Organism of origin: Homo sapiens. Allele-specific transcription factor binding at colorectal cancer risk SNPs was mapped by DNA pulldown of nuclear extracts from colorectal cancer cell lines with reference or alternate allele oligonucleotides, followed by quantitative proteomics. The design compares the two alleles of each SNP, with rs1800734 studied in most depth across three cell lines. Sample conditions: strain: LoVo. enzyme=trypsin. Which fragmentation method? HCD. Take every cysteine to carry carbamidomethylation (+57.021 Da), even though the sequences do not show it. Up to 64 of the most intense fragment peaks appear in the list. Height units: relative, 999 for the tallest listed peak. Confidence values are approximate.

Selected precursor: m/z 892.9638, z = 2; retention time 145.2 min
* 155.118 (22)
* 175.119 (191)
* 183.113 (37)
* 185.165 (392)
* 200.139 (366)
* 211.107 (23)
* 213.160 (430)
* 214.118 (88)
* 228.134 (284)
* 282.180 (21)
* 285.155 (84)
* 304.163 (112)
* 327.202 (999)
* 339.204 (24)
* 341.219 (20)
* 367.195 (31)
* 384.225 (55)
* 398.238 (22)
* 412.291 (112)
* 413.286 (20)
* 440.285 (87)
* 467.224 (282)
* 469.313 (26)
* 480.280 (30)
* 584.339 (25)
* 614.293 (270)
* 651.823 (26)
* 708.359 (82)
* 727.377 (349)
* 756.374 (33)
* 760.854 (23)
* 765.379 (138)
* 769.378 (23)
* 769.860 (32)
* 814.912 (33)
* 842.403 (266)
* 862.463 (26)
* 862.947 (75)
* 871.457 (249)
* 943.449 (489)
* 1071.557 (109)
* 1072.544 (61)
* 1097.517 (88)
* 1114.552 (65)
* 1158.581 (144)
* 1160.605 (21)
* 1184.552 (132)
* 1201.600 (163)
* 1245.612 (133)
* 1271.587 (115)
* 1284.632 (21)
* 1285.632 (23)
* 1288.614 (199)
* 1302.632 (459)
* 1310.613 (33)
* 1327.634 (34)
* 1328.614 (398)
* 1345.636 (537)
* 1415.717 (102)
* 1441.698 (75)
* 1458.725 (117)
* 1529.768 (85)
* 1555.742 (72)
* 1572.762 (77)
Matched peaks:
- 175.12: y1
- 304.16: y2
- 467.22: y3
- 614.29: y4
- 727.38: y5
- 842.40: y6
- 943.45: y7
- 1114.55: y8
- 1288.61: y10
- 1345.64: y11
- 1458.73: y12
- 1572.76: y13
- 213.16: b2
- 327.20: b3
- 440.29: b4
- 584.34: b6
- 1097.52: y8-NH3
- 1184.55: y9-NH3
- 1271.59: y10-NH3
- 1327.63: y11-H2O
- 1328.61: y11-NH3
- 1441.70: y12-NH3
- 1555.74: y13-NH3
- 480.28: b5-NH3
- 185.17: a2
- 412.29: a4
- 200.14: NL-CO internal
- 214.12: VN internal
- 228.13: NL internal
- 285.16: NLG internal
- 384.23: VNLG internal
Ranking:
* IVNLGSSK(carb)TDLFYER (high, 99%)
Modified residues: carbamylation on K8 | Formula: C79H125N21O26 | Precursor error: +1.4 ppm | Protein match: PHD finger-like domain-containing protein 5A (PHF5A, Q7RTV0) | Position in protein: 88-102 | Species: Homo sapiens | Observed mass: 1783.913 Da